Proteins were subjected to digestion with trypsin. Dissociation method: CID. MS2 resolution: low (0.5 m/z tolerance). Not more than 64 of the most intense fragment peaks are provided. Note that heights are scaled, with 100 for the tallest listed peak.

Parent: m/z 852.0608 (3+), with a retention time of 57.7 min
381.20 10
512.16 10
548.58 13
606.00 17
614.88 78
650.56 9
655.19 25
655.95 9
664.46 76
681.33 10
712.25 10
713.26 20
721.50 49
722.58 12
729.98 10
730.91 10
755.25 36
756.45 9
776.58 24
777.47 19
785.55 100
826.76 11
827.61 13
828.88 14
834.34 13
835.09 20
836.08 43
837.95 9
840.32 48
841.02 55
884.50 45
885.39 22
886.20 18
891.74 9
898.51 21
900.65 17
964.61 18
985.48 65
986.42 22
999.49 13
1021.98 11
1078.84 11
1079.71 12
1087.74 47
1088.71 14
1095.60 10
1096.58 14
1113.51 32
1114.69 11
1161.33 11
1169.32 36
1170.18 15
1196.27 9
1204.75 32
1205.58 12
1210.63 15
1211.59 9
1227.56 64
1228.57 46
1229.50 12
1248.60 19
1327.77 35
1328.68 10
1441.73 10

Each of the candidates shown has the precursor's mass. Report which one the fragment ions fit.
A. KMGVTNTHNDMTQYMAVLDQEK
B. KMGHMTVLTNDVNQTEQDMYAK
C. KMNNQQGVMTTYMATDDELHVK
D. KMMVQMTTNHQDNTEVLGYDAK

B; KMGHMTVLTNDVNQTEQDMYAK. Compare the matched b and y ions: 7 for A, 23 for B, 4 for C and 2 for D.

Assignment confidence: confident, 99%
Annotation:
y3	381.20
y4	512.16
b11-H2O++	606.00
b11++	614.88
y12++ or b13++	721.50
y6	755.25
y6 13C	756.45
b14-H2O++	776.58
b14++ or b7	785.55
y14++	828.88
b15++	836.08
y7	884.50
b8	898.51
b16++	900.65
b17++	964.61
y8	985.48
y8 13C	986.42
b9	999.49
b18++	1021.98
b19++	1087.74
b10-H2O or y9-H2O	1095.60
b10-NH3 or y9-NH3	1096.58
y9 or b10	1113.51
b20++	1169.32
b21++	1204.75
y10-NH3 or b11-H2O	1210.63
y10	1227.56
b12	1327.77
b12 13C	1328.68
b13 or y12	1441.73